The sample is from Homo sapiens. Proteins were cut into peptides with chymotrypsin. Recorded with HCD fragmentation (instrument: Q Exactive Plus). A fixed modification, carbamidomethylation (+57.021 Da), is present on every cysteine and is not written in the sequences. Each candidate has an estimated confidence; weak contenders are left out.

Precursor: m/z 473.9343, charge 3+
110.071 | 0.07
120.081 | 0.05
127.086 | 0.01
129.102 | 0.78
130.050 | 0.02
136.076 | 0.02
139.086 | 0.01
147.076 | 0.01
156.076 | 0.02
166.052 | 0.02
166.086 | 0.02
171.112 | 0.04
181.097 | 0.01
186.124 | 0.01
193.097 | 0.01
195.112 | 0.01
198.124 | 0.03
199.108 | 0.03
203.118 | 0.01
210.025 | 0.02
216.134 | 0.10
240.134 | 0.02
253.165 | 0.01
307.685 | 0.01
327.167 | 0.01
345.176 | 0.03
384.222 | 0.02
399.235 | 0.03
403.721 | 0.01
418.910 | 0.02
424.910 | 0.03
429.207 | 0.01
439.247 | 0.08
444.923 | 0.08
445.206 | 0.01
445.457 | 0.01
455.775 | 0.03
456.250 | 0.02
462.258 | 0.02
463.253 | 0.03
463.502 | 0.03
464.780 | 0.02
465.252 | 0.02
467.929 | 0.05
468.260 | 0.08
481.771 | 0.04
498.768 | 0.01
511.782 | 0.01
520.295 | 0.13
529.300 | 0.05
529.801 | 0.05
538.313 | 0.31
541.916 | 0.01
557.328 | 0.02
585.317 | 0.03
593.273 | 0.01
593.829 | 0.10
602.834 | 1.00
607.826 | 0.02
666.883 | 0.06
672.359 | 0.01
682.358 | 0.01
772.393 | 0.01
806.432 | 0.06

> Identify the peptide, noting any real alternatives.
SKEIRPVCRKF
P(correct): 99%

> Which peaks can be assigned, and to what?
imm(F): 120.081
y1+: 166.086
b2-H2O+: 198.124
b2-NH3+: 199.108
b2+: 216.134
b5++: 307.685
b3-H2O+: 327.167
b3+: 345.176
EIR internal: 399.235
y6++: 403.721
y10+++: 444.923
precursor-H2O+++: 467.929
precursor-NH3+++: 468.260
y7++: 481.771
y8-NH3++: 529.801
y8++: 538.313
y9-H2O++: 593.829
y9++: 602.834
y10++: 666.883
y6+: 806.432